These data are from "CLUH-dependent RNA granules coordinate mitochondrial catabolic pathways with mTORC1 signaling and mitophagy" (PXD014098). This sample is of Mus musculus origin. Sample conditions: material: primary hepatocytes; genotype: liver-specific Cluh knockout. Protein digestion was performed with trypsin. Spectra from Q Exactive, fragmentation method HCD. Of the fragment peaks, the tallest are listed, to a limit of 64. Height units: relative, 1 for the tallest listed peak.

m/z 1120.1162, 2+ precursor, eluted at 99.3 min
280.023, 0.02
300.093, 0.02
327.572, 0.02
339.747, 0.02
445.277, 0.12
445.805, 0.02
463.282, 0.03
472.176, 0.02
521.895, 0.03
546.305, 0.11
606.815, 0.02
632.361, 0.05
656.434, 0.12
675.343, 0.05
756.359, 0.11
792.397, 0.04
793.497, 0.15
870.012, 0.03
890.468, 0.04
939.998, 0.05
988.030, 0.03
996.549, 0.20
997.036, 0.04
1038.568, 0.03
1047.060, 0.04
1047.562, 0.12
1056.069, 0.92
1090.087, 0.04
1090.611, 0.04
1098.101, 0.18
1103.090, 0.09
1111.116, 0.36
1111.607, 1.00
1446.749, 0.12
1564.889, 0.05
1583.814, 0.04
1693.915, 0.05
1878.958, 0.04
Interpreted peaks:
546.305,b4
656.434,y6
675.343,b5
792.397,b13++
793.497,y7
890.468,b15++
939.998,b16++
988.030,b17-NH3++
996.549,b17++
1047.060,b18++
1111.116,parent-H2O++
1111.607,parent-NH3++
1446.749,b12
1564.889,y14
1583.814,b13
1693.915,y15
1878.958,b16
Suggested sequence: RFLEEATRVSQEHPVVLTK
Match probability: 90%
Molecular formula: C99H163N29O30
Precursor mass error: +2.6 ppm
Protein: Carbamoyl-phosphate synthase [ammonia], mitochondrial (Cps1, Q8C196)
Protein positions: 1150-1168